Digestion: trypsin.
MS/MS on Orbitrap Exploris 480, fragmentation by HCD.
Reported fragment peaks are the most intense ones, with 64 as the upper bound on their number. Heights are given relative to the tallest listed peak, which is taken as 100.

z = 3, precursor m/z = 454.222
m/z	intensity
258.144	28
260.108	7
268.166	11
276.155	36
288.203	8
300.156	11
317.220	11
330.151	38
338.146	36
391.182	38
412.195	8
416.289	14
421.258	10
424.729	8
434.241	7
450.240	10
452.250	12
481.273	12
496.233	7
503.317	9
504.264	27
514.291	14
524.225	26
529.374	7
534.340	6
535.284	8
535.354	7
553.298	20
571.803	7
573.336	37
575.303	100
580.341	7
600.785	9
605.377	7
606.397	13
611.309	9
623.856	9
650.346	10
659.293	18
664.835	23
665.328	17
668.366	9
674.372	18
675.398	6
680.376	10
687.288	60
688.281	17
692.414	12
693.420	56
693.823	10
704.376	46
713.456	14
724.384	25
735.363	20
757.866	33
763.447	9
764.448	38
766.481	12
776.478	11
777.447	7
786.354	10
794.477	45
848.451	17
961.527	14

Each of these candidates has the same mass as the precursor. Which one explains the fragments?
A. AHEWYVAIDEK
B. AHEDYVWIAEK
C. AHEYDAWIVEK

A

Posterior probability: 0.99
Explained peaks: 575.303 (y(5)) | 687.288 (b(5)) | 391.182 (y(3)) | 276.155 (y(2)) | 338.146 (b(3)) | 258.144 (y(2)-H2O) | 504.264 (y(4)) | 524.225 (b(4)) | 659.293 (a(5)) | 674.372 (y(6)) | 300.156 (int AID) | 786.354 (b(6)) | 496.233 (a(4))